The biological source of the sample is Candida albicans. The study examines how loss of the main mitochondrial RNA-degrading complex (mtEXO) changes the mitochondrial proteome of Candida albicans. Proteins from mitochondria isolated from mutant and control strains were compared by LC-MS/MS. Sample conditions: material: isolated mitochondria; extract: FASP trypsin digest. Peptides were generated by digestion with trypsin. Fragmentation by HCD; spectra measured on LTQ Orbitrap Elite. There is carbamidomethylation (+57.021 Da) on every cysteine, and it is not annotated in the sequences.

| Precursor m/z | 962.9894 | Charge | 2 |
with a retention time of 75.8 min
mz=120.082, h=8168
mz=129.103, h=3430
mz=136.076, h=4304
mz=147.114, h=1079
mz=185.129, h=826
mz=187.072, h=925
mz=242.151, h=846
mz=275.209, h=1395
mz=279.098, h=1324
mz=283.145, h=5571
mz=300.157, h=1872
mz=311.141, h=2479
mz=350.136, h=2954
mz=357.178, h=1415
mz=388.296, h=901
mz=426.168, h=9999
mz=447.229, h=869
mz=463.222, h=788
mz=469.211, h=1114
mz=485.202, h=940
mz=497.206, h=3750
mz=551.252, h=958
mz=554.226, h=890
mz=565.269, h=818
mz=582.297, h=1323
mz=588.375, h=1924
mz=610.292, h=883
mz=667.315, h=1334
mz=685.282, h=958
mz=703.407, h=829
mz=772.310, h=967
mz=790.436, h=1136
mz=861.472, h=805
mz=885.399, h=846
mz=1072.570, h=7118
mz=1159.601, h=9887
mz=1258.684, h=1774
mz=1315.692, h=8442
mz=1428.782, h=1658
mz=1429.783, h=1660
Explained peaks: y1 +K at 147.114, y2 +K at 275.209, y3 +L at 388.296, y5 +AE at 588.375, y6 +D at 703.407, y7 +S at 790.436, y8 +A at 861.472, y10 +PN at 1072.570, y11 +S at 1159.601, y13 +GV at 1315.692, y14 +L at 1428.782, b2 +FY at 311.141, b3 +D at 426.168, b4 +A at 497.206, b5 +L at 610.292, b6 +G at 667.315, y1-H2O at 129.103, a2 at 283.145, a4 at 469.211, a5 at 582.297, int. AL at 185.129, int. DA at 187.072, int. ALG at 242.151, int. YD at 279.098, int. DAL at 300.157, int. YDA at 350.136, int. DALG at 357.178, int. YDAL at 463.222, int. PNASD at 485.202, imm F at 120.082, imm Y at 136.076, y14 13C at 1429.783
Best match: FYDALGVSPNASDAELKK [99%]
Chemical formula: C86H133N21O29
Calculated mass: 1923.9578 Da
Precursor mass error: +3.3 ppm
Bond coverage: 14 of 17
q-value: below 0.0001
Protein's organism: Candida albicans
Neutral mass: 1923.964 Da
Order taken from the database: F1-Y2, P9-N10, A14-E15